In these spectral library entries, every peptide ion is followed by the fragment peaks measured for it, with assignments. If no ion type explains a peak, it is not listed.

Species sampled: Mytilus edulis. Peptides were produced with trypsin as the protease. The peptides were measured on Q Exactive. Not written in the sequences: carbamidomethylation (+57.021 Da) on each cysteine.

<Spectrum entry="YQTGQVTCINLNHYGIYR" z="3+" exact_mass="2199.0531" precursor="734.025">
<peak_mz>159.076 175.118 186.087 201.123 262.086 269.123 275.102 287.134 292.128 338.181 375.167 386.203 508.288 575.297 671.350 711.851 753.861 762.374 762.875 803.395 808.409 811.916 867.426 904.451 922.451 946.460 954.970 955.466 1035.535 1132.544 1149.578 1262.659 1405.673 1422.691 1506.719 1523.742 1622.818</peak_mz>
<i>10 32 28 9 18 12 36 49 64 21 9 10 56 14 64 17 11 30 36 9 54 15 11 13 69 11 11 18 46 18 100 45 12 48 10 63 16</i>
<annotation>"internal-TG" "y1" "internal-GQ" "internal-VT" "internal-TC" "internal-QTG-H2O" "b2-NH3" "internal-QTG" "b2" "y2" "b3-H2O" "internal-TGQV" "y4" "y9^2" "y5" "y11^2" "y12-NH3^2" "y12^2" "y12^2 M+1" "y13-NH3^2" "y6" "y13^2" "y14-NH3^2" "y15^2" "y7" "y16-NH3^2" "y16^2" "y16^2 M+1" "y8" "y9-NH3" "y9" "y10" "y11-NH3" "y11" "y12-NH3" "y12" "y13"</annotation>
</Spectrum>
Est. probability: 0.99

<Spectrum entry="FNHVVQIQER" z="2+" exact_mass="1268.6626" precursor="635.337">
<peak_mz>101.071 102.055 110.071 112.087 120.080 158.092 175.118 209.139 237.134 245.089 252.107 381.166 382.149 399.175 432.219 470.251 481.219 498.242 504.785 545.301 673.361 772.428 871.498</peak_mz>
<i>8 3 57 3 17 4 30 20 12 3 4 9 13 34 3 4 3 3 18 12 25 100 49</i>
<annotation>"imm Q" "imm E" "imm H" "imm R-NH3" "imm F" "y1-NH3" "y1" "internal-HV-CO" "internal-HV" "b2-NH3" "internal-NH" "b3-H2O" "b3-NH3" "b3" "y3" "a4" "b4-NH3" "b4" "y8^2" "y4" "y5" "y6" "y7"</annotation>
</Spectrum>
Est. probability: 0.99

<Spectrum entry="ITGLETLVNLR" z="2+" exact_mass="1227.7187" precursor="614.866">
<peak_mz>86.097 102.055 143.117 158.092 159.076 171.112 175.119 187.143 197.128 200.139 215.139 228.133 243.133 244.165 254.149 272.160 288.202 401.201 402.244 501.312 715.444 826.470 844.487 957.562 1014.590 1115.641</peak_mz>
<i>100 12 8 2 3 8 20 25 8 3 16 3 6 5 20 9 3 3 8 13 29 7 37 6 42 18</i>
<annotation>"imm L/I" "imm E" "internal-GL-CO" "y1-NH3" "internal-TG" "internal-GL" "y1" "a2" "b2-H2O" "internal-NL-CO" "b2" "internal-NL" "internal-LE" "a3" "b3-H2O" "b3" "y2" "internal-TGLE" "y3" "y4" "y6" "y7-H2O" "y7" "y8" "y9" "y10"</annotation>
</Spectrum>
Est. probability: 0.99